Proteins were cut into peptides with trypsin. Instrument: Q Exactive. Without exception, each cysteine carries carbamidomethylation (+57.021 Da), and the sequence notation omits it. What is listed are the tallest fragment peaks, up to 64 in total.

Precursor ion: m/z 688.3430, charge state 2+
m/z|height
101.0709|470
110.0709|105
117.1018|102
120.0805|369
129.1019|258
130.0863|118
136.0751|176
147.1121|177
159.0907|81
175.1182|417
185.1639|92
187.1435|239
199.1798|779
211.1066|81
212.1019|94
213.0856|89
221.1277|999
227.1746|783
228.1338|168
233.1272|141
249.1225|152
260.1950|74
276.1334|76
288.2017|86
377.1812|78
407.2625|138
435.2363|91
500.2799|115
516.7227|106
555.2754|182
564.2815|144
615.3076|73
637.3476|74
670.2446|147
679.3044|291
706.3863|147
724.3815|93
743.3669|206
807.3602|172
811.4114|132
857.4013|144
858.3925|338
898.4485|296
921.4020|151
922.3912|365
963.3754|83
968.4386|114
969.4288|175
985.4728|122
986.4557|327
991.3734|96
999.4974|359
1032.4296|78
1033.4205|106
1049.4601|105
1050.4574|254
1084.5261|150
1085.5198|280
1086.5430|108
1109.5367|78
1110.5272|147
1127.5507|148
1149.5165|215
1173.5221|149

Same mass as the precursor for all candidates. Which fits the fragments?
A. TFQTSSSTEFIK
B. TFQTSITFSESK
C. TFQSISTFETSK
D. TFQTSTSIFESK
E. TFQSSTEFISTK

Candidate A: TFQTSSSTEFIK. The b and y ions that match come to 13 for A, 8 for B, 6 for C, 8 for D and 7 for E.

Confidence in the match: high, 99%
What each peak is: immonium Q (101.07), immonium F (120.08), y1-H2O (129.10), y1-NH3 (130.09), y1 (147.11), a2 (221.13), b2 (249.12), y2 (260.20), b3 (377.18), y3 (407.26), y10-H2O++ (555.28), y10++ (564.28), y5 (637.35), y6-H2O (706.39), y6 (724.38), y7 (811.41), y8 (898.45), b9 (969.43), y9 (999.50), y10-H2O (1109.54), y10-NH3 (1110.53), y10 (1127.55)
Likely also present: LLVQNQDEM[+15.9949]LR, 2+, precursor 687.85. Ions: y1 (175.12), b2 (227.17), y2 (288.20), y3 (435.24), y5 (679.30), y6 (807.36), y7 (921.40), y8 (1049.46)